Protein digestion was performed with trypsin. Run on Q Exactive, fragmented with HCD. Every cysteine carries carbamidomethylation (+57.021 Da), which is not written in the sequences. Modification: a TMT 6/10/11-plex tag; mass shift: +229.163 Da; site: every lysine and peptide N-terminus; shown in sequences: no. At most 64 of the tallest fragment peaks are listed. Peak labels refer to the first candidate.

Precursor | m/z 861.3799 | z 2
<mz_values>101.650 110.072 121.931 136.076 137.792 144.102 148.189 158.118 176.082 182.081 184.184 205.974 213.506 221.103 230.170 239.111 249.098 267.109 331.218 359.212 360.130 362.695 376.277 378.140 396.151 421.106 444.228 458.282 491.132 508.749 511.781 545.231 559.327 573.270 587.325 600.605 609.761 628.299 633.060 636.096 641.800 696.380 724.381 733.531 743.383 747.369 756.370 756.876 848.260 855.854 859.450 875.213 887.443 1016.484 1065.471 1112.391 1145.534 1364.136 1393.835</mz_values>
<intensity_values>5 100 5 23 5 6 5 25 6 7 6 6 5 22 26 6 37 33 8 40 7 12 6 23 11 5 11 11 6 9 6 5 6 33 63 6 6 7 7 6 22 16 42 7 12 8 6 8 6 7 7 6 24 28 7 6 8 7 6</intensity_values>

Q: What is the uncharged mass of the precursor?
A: Take the m/z, subtract 1.00728, multiply what remains by 2, and you get 1720.745 Da.

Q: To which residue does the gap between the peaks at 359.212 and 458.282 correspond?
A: gap=99.070; residue=valine (V); residue mass=99.068

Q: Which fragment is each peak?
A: {"110.072": "imm H", "136.076": "imm Y", "182.081": "y(1)", "230.170": "whole tag", "249.098": "int EH-H2O", "267.109": "int EH", "331.218": "a(1)", "359.212": "b(1)", "378.140": "int EEH-H2O", "396.151": "int EEH", "444.228": "b(5)++", "458.282": "b(2)", "508.749": "b(6)++", "559.327": "a(3)", "573.270": "b(7)++", "587.325": "b(3)", "641.800": "b(8)++", "724.381": "b(4)", "859.450": "a(5)", "887.443": "b(5)", "1016.484": "b(6)", "1145.534": "b(7)"}

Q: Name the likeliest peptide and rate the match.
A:
1. EVEHYEEHEEY: 0.99

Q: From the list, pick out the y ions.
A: y1.